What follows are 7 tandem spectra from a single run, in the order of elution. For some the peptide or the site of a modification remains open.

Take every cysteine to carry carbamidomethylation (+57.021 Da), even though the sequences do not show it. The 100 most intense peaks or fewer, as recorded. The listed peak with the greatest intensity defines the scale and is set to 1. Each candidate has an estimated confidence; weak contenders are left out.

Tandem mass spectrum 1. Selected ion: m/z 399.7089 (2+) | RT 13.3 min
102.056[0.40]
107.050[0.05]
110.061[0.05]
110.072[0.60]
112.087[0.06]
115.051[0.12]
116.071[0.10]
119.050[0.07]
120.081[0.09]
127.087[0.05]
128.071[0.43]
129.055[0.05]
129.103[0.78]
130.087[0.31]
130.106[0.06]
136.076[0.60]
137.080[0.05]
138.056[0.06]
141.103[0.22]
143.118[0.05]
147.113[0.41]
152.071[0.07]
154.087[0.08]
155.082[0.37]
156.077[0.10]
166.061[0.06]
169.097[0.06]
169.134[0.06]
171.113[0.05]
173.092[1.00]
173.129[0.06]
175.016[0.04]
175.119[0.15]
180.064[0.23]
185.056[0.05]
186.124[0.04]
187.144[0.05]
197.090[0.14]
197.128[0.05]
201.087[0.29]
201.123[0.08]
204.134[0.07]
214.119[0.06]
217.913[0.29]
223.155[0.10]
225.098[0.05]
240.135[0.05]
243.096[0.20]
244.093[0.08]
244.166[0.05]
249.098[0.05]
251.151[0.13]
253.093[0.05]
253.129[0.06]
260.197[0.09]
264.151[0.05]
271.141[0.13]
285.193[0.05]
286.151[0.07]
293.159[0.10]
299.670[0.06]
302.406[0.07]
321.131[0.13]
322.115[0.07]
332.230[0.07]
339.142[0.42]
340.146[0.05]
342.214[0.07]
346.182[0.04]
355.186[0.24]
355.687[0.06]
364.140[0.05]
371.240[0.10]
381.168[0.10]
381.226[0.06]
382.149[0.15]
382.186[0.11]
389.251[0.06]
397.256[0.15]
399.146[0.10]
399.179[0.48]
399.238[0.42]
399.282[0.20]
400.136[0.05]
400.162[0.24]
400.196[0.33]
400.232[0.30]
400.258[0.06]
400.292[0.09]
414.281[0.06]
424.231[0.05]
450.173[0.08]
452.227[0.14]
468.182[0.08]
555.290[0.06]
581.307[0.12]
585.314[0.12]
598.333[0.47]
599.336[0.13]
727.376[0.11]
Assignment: no reliable match

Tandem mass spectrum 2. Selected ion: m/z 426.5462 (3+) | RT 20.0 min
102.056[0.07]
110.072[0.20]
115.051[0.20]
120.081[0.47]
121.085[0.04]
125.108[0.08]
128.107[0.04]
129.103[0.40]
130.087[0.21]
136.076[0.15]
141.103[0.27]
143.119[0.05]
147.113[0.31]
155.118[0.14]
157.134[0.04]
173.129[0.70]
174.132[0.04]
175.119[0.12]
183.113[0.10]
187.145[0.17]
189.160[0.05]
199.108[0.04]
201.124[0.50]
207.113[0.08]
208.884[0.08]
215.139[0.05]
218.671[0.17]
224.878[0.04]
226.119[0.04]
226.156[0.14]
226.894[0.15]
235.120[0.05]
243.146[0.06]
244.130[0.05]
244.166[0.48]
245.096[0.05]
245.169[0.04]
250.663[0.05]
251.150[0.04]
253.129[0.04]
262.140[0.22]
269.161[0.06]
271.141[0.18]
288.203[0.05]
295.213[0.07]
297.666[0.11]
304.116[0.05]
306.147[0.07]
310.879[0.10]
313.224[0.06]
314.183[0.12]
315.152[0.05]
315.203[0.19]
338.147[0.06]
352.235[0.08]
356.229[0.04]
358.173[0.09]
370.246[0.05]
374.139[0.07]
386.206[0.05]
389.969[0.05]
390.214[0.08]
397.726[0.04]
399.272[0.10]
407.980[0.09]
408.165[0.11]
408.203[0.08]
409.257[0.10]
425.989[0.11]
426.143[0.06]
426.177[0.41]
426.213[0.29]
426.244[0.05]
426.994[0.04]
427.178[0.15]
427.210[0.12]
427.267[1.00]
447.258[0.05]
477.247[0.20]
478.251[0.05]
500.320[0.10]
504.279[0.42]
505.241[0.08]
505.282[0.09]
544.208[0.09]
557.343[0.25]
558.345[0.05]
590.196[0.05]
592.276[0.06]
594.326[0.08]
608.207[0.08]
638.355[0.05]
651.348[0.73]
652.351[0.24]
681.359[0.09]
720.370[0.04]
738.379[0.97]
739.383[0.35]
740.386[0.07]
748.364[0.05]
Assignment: M[Oxidation]PEM[Oxidation]SIK[GG]APK
Confidence: 90%
Alternative assignments: -
Molecular formula: C53H92N14O18S2 | Theoretical neutral mass: 1276.6155 Da | Intensity explained: 17% | Protein: Neuroblast differentiation-associated protein AHNAK (AHNAK, Q09666) | Protein positions: 4711-4720 | Stretches of unproven order: M1-P2, M4-S5
Peak identities:
* 102.056 = immonium E
* 129.103 = y1-H2O
* 130.087 = y1-NH3
* 147.113 = y1
* 226.156 = y2-H2O
* 244.166 = y2
* 245.096 = b2
* 245.169 = y2 M+1
* 315.203 = y3
* 374.139 = b3
* 544.208 = b5-CH4SO
* 557.343 = y4
* 558.345 = y4 M+1
* 590.196 = b5-H2O
* 608.207 = b5

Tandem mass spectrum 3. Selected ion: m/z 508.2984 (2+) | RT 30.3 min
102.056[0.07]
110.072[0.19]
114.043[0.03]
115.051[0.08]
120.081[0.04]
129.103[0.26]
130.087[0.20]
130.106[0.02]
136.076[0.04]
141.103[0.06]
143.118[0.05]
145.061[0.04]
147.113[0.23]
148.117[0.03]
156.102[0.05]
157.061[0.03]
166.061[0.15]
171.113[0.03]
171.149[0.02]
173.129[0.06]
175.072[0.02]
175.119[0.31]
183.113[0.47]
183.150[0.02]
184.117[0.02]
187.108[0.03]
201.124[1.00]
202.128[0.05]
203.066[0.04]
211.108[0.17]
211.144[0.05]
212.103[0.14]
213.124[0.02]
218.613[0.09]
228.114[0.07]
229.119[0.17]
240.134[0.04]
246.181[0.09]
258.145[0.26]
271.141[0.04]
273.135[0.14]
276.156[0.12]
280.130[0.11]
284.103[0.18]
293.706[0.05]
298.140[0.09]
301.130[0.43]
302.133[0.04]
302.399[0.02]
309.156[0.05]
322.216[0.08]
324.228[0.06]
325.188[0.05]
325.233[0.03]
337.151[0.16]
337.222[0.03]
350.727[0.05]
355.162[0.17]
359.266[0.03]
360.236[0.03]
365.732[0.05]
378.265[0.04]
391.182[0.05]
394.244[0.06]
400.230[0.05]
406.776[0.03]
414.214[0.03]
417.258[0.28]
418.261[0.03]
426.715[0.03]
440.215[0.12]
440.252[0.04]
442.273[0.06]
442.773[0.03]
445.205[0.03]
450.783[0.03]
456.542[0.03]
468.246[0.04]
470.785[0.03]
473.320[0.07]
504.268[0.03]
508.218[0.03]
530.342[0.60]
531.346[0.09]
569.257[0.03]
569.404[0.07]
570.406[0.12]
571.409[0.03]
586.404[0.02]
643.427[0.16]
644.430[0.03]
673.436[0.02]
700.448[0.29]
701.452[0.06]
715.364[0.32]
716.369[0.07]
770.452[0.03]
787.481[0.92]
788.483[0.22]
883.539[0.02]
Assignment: EVSGLLK[GG]R
Confidence: 95%
Alternative assignments: -
Molecular formula: C43H78N14O14 | Theoretical neutral mass: 1014.5822 Da | Intensity explained: 50% | Protein: Pyruvate dehydrogenase E1 component subunit beta, mitochondrial (PDHB, P11177) | Protein positions: 14-21 | Stretches of unproven order: E1-V2
Peak identities:
* 102.056 = a1
* 143.118 = internal-GL-CO
* 145.061 = internal-SG
* 171.113 = internal-GL
* 175.119 = y1
* 187.108 = internal-VS
* 201.124 = a2
* 202.128 = a2 M+1
* 211.108 = b2-H2O
* 229.119 = b2
* 240.134 = internal-SGL-H2O
* 258.145 = internal-SGL
* 298.140 = b3-H2O
* 322.216 = y4++
* 350.727 = y5++
* 355.162 = b4-H2O
* 394.244 = y6++
* 400.230 = y2-NH3
* 417.258 = y2
* 418.261 = y2 M+1
* 468.246 = b5-H2O
* 530.342 = y3
* 531.346 = y3 M+1
* 643.427 = y4
* 644.430 = y4 M+1
* 700.448 = y5
* 701.452 = y5 M+1
* 770.452 = y6-NH3
* 787.481 = y6
* 788.483 = y6 M+1

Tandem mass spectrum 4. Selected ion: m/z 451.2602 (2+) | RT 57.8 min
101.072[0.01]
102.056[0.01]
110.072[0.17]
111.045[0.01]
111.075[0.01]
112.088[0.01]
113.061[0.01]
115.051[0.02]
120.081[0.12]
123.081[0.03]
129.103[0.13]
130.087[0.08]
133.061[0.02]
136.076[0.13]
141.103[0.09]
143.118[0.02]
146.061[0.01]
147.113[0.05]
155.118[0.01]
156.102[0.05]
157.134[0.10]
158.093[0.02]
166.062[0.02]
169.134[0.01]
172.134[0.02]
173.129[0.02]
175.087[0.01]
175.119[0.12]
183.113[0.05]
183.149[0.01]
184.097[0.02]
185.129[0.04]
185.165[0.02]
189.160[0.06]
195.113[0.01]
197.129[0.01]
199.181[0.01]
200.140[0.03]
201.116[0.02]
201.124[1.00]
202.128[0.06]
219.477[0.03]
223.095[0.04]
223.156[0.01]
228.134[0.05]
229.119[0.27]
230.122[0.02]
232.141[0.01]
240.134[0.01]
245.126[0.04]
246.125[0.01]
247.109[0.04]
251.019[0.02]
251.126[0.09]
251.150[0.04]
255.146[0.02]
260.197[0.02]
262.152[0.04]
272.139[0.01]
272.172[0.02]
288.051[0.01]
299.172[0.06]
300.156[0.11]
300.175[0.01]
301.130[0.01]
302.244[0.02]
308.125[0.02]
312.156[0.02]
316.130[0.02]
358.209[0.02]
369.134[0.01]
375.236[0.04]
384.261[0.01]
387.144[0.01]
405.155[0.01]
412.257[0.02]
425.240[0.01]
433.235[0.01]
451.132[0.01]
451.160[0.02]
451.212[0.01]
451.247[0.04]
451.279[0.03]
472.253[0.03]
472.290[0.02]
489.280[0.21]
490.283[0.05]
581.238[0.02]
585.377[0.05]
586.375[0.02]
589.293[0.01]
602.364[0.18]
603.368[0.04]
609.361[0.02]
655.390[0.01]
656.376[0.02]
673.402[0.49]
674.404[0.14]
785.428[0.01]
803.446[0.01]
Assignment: DIAINISR
Confidence: 95%
Alternative assignments: -
Molecular formula: C38H68N12O13 | Theoretical neutral mass: 900.5029 Da | Intensity explained: 61% | Protein: Biogenesis of lysosome-related organelles complex 1 subunit 2 (BLOC1S2, Q6QNY1) | Protein positions: 82-89 | Stretches of unproven order: D1-I2
Peak identities:
* 112.088 = immonium R-NH3
* 157.134 = internal-IA-CO
* 158.093 = y1-NH3
* 175.119 = y1
* 185.129 = internal-IA
* 200.140 = internal-IN-CO
* 201.124 = a2
* 202.128 = a2 M+1
* 228.134 = internal-IN
* 229.119 = b2
* 230.122 = b2 M+1
* 245.126 = y2-NH3
* 262.152 = y2
* 299.172 = internal-AIN
* 300.156 = b3
* 300.175 = internal-AIN M+1
* 358.209 = y3-NH3
* 375.236 = y3
* 412.257 = internal-IAIN
* 472.253 = y4-NH3
* 489.280 = y4
* 490.283 = y4 M+1
* 602.364 = y5
* 603.368 = y5 M+1
* 655.390 = y6-H2O
* 656.376 = y6-NH3
* 673.402 = y6
* 674.404 = y6 M+1

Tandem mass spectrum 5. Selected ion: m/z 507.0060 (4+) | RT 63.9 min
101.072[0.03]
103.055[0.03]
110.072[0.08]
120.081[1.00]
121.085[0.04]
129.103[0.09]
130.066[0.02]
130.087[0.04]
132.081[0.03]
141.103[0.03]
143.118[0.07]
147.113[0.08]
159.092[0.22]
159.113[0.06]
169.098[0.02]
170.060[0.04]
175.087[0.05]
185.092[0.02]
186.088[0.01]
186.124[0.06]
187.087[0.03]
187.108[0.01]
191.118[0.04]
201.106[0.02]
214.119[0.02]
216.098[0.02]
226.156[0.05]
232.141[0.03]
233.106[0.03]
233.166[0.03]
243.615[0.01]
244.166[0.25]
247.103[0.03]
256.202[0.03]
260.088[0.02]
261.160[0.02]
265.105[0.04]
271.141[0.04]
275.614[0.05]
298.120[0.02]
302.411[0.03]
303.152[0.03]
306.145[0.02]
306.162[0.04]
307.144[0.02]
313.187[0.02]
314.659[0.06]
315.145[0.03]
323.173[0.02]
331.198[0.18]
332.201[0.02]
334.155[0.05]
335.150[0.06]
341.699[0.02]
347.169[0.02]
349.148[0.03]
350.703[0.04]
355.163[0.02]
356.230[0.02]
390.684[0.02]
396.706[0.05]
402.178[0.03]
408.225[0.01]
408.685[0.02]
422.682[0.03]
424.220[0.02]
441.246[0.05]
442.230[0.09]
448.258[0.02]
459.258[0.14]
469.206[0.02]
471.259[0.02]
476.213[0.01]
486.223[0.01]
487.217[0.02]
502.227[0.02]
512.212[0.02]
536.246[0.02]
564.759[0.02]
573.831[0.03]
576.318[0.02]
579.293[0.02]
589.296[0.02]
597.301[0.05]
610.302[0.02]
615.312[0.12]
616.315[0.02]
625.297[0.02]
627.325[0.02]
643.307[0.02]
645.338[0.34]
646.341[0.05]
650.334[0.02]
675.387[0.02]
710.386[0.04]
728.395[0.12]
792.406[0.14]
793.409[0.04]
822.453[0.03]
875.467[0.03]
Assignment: unassigned

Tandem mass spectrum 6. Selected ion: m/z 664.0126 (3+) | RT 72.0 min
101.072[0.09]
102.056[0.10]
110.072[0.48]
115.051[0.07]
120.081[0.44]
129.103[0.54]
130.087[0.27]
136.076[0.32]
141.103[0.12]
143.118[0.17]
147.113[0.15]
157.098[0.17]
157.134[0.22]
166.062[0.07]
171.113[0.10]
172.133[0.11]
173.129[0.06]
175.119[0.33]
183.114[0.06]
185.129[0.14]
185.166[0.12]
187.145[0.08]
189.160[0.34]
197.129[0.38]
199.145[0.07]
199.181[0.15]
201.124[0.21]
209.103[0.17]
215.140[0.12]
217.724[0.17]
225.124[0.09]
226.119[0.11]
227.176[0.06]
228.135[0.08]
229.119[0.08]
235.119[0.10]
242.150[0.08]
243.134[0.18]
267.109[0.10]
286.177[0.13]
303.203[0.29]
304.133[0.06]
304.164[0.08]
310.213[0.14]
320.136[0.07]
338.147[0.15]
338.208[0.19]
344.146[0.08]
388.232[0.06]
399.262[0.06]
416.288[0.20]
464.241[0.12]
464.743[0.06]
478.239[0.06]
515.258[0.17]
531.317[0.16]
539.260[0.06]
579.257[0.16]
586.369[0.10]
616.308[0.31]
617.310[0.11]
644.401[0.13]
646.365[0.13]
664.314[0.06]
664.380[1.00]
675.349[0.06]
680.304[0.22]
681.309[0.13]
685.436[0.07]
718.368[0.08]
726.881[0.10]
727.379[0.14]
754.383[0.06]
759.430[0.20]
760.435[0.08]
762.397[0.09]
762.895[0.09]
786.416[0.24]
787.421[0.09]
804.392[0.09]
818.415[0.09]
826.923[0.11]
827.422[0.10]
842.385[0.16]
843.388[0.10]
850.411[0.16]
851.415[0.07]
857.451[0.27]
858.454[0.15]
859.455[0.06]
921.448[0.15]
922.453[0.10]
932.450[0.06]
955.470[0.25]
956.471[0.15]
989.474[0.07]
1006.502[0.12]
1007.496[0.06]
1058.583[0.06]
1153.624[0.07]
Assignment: no confident match

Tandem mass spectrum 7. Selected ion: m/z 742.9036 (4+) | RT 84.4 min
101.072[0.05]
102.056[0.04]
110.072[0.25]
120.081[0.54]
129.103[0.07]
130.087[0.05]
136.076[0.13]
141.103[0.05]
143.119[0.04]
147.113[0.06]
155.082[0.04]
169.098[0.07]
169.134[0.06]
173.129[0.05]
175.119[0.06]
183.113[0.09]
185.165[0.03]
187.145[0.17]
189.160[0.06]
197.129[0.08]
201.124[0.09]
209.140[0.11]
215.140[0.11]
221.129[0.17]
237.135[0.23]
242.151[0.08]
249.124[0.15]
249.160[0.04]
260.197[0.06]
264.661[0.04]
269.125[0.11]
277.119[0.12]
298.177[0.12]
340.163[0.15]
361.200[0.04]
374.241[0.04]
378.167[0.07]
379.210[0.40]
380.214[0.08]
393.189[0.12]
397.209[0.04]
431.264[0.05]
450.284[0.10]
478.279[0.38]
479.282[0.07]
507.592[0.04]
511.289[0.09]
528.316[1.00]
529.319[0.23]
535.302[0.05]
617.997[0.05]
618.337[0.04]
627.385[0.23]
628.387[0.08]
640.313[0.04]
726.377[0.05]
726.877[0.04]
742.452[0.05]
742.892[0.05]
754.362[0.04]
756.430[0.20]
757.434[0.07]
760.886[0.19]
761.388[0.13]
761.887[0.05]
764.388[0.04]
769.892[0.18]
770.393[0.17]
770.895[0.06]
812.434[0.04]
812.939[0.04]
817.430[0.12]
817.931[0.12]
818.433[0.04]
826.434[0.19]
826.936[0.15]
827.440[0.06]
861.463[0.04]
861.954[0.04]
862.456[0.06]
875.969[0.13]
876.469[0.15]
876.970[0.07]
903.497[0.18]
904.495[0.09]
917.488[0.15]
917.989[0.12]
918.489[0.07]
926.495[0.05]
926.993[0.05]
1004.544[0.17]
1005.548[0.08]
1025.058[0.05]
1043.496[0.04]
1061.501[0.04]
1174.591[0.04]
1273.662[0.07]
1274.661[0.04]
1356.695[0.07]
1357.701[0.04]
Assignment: unassigned

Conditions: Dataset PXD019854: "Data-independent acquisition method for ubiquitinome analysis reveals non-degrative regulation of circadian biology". Taxon: Homo sapiens. The study develops a data-independent acquisition workflow for antibody-enriched diGly (ubiquitin remnant) peptides and applies it to TNF signaling and the circadian ubiquitinome in human cell lines. Sample conditions: strain: U2OS; material: cells; treatment: MG132 (proteasome inhibitor); dose: 10 µM; time: 4 h; medium: DMEM with 10% fetal bovine serum; extract: diGly (K-ε-GG) antibody enrichment; fraction: pool P1. Digested with trypsin. The mass spectrometer used was Q Exactive, with HCD as the fragmentation method.